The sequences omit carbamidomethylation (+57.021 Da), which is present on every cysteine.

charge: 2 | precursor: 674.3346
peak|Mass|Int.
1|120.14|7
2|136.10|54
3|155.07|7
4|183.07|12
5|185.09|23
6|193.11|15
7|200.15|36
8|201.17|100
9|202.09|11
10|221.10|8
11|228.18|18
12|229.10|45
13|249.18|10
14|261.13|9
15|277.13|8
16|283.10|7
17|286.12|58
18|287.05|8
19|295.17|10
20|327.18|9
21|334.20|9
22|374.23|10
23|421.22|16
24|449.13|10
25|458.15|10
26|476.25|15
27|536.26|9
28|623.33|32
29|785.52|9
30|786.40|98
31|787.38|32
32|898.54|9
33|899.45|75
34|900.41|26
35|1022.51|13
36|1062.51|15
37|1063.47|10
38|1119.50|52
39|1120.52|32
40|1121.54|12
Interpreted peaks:
201.17 → a(2)
786.40 → y(5)
899.45 → y(6)
286.12 → b(3)
136.10 → Y immonium
1119.50 → y(8)
229.10 → b(2)
623.33 → y(4)
787.38 → y(5) isotope
1120.52 → y(8) isotope
900.41 → y(6) isotope
185.09 → y(1)
421.22 → a(4)
1062.51 → y(7)
476.25 → y(3)
458.15 → y(3)-H2O
1063.47 → y(7) isotope
295.17 → y(2)-H2O
449.13 → b(4)
120.14 → F immonium
First choice: DLGYIYFYQR[+10.0083]
How sure: 0.99
PTMs: a heavy SILAC label on R10 | Calculated monoisotopic mass: 1346.6535 Da | Error: +0.9 ppm | Explained intensity: 76% | From protein: Ubiquitin carboxyl-terminal hydrolase 5 (USP5, P45974) | Residues: 846-855 | Taxon: Homo sapiens | Neutral mass: 1346.655 Da | Stretches of unproven order: D1-L2, Y8-Q9

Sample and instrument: Organism of origin: Homo sapiens. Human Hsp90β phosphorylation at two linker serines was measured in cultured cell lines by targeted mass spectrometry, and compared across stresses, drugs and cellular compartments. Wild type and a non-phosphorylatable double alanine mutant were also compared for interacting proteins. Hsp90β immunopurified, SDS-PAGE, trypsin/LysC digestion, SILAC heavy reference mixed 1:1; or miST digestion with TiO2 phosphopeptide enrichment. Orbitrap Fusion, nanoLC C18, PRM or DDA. The instrument was Orbitrap Fusion. Fragment masses are of low resolution, good to about 0.5 m/z.